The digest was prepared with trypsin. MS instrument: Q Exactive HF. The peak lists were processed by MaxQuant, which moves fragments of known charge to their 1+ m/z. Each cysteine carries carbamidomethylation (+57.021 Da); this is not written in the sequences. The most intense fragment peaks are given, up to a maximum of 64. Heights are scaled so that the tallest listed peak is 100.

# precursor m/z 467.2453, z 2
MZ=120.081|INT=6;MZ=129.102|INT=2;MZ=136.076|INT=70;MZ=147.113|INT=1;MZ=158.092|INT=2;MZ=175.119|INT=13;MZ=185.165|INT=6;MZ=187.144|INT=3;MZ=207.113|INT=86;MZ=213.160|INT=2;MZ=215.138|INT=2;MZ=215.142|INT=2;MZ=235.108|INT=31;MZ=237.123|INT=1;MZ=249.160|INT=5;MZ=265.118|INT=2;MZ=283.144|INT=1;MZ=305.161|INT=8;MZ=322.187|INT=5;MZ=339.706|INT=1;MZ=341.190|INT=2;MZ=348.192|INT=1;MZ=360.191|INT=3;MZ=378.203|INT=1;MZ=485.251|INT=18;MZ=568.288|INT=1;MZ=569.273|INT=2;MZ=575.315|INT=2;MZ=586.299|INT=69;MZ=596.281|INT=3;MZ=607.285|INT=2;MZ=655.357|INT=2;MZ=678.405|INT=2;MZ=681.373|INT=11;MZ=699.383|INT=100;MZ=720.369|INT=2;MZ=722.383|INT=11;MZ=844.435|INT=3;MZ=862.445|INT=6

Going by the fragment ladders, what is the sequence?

Precursor (2+) at m/z 467.2453: neutral mass 932.476 Da.

From a start of water plus a proton (19.018), the y ions read from the C-terminal end:
y1 175.119: +156.101 = R
y2 322.187: +147.068 = F
y3 485.251: +163.064 = Y
y4 586.299: +101.048 = T
y5 699.383: +113.084 = L/I
y6 862.445: +163.062 = Y
Last y ion to whole peptide (MH+): 71.04 = A

b-ion series, N-terminus onward, starting at 1.007 (a proton):
b2 235.108: +234.101 = a gap (could be A + Y, or F + S, or H + P, in either order)
b3 348.192: +113.084 = L/I

Matched to AYLTYFR, 932.476 Da calc. Telling L from I takes more than these masses.

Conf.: 99%
Labelled peaks: {"imm(F)": 120.081, "imm(Y)": 136.076, "y1-NH3": 158.092, "y1": 175.119, "int. LT-CO": 187.144, "a2": 207.113, "int. LT": 215.138, "b2": 235.108, "int. TY-CO": 237.123, "int. TY": 265.118, "y2-NH3": 305.161, "y2": 322.187, "y5-H2O 2+": 341.190, "b3": 348.192, "int. YLT-H2O": 360.191, "int. YLT": 378.203, "y3": 485.251, "y4-H2O": 568.288, "y4-NH3": 569.273, "y4": 586.299, "y5-H2O": 681.373, "y5": 699.383, "y6-H2O": 844.435, "y6": 862.445}